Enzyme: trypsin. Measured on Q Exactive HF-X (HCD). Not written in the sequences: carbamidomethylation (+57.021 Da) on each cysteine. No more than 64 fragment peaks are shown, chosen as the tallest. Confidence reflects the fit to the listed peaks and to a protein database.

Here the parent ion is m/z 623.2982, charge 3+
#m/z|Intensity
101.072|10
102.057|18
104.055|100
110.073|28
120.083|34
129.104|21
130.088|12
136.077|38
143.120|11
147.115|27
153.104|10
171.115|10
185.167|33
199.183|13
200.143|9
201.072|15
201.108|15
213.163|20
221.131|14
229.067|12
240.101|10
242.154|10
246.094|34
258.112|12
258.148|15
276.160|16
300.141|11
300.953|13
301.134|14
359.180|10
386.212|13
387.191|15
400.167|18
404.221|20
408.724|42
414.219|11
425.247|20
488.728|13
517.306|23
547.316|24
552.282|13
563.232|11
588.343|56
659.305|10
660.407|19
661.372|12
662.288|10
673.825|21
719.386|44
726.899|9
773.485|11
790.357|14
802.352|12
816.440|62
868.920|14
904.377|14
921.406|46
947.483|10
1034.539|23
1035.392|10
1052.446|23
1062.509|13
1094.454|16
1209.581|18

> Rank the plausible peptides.
MNLYHFDMPMALQEK
Confidence: 99%

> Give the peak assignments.
101.072: imm(Q), 102.057: imm(E), 104.055: imm(M), 110.073: imm(H), 120.083: imm(F), 129.104: y1-H2O, 130.088: y1-NH3, 136.077: imm(Y), 147.115: y1, 229.067: b2-NH3, 240.101: internal-QE-H2O, 242.154: internal-LQ, 246.094: b2, 258.112: internal-QE, 258.148: y2-H2O, 276.160: y2, 300.141: internal-PMA, 301.134: internal-YH, 359.180: b3, 386.212: y3-H2O, 387.191: y3-NH3, 400.167: internal-HFD, 404.221: y3, 408.724: y7^2, 414.219: internal-LYH, 517.306: y4, 563.232: internal-YHFD, 588.343: y5, 659.305: b5, 673.825: y11^2, 719.386: y6, 816.440: y7, 868.920: y14^2, 904.377: b7-NH3, 921.406: b7, 947.483: y8, 1052.446: b8, 1062.509: y9, 1209.581: y10

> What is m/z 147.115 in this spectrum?
The ion y1 gives the peak at m/z 147.115; it corresponds to the last residue (K), charge 1+.

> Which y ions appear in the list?
y1, y2, y3, y4, y5, y6, y7, y8, y9, y10, y11 and y14.

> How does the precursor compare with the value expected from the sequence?
The expected m/z is 623.2895, making the error +14.0 ppm.